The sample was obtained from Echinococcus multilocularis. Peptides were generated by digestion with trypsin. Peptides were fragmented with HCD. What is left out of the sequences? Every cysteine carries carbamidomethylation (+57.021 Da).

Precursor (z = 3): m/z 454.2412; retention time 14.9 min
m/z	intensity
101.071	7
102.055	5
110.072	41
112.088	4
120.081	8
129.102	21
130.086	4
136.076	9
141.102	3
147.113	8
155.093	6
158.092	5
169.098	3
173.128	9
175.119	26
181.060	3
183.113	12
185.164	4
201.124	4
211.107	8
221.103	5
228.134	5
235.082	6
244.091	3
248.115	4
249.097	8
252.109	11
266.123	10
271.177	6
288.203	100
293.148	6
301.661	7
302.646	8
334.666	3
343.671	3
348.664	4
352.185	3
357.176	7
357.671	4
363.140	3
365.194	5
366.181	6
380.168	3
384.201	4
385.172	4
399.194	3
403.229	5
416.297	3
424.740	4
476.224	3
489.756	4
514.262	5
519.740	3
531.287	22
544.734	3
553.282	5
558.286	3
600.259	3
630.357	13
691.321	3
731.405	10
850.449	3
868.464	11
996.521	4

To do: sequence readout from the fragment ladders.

The precursor m/z of 454.2412 at charge 3+ translates to a neutral mass of 1359.702 Da.

y series | from C-terminus | start H2O + H+ (19.018):
y1 175.119: +156.101 = R
y2 288.203: +113.084 = L/I
y3 403.229: +115.026 = D
y4 531.287: +128.058 = Q
y5 630.357: +99.070 = V
y6 731.405: +101.048 = T
y7 868.464: +137.059 = H
y8 996.521: +128.057 = Q
MH+ exceeds the last y ion by 364.19, corresponding to a gap of unknown composition

b series (read from the N-terminus; start 1.007, a proton):
b2 228.134: +227.127 = a mass that would fit A + R, or L/I + N, or Q + V
b3 365.194: +137.060 = H

So far the sequence reads (227.127 Da)HQHTVQDLR, with masses in place of the unread parts. Read L as L or I.

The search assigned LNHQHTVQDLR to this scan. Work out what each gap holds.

LN weighs 227.127, for the gap of 227.127.
Its calculated mass is 1359.701 Da, and the precursor gives 1359.702.

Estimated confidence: almost certain
What each peak is: [(175.119, "y1"), (288.203, "y2"), (403.229, "y3"), (531.287, "y4"), (630.357, "y5"), (731.405, "y6"), (868.464, "y7"), (996.521, "y8"), (228.134, "b2"), (365.194, "b3"), (366.181, "b6(2+)"), (158.092, "y1-NH3"), (271.177, "y2-NH3"), (514.262, "y4-NH3"), (850.449, "y7-H2O"), (489.756, "y8-H2O(2+)"), (558.286, "y9-H2O(2+)"), (211.107, "b2-NH3"), (476.224, "b4-NH3"), (357.176, "b6-H2O(2+)"), (357.671, "b6-NH3(2+)"), (173.128, "internal-TV-CO"), (183.113, "internal-TV-H2O"), (201.124, "internal-TV"), (244.091, "internal-QD"), (252.109, "internal-NH"), (266.123, "internal-HQ"), (380.168, "internal-NHQ"), (101.071, "imm. Q"), (110.072, "imm. H"), (112.088, "imm. R-NH3")]